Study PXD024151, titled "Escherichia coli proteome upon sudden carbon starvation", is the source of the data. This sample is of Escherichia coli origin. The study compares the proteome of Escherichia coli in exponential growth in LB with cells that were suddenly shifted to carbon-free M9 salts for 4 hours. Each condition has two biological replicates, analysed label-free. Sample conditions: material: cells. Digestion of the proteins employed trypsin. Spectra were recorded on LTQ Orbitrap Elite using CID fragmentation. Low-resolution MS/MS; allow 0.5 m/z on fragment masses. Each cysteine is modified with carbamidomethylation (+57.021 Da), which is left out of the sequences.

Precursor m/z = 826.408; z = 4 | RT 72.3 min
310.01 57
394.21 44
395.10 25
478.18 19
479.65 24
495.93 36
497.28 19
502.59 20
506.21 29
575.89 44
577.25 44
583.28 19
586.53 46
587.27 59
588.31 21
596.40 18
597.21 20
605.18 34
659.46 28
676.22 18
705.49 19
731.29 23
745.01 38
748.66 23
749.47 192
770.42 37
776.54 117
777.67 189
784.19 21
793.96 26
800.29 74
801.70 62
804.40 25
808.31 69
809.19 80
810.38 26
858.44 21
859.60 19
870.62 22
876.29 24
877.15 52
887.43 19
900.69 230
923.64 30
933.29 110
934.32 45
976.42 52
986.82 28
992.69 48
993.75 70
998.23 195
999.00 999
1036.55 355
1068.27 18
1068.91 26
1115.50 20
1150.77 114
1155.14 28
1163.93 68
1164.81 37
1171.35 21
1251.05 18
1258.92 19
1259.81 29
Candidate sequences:
  VPLPVVAQTAPEQQEENNADNRDNGGMPRR 99%
Formula: C135H220N46O49S; Calculated monoisotopic mass: 3301.5858 Da; Share of listed intensity explained: 17%; Cleavages seen: 5 of 29; Source protein: Ribonuclease E (rne, P21513); Organism: Escherichia coli; Neutral mass: 3301.603 Da
Peak identities: 858.44 y15^2, 1163.93 y20^2, 933.29 y25^3, 1036.55 y28^3 +LPV, 506.21 b5, 804.40 b8 +VAQ, 776.54 y20^3 or a8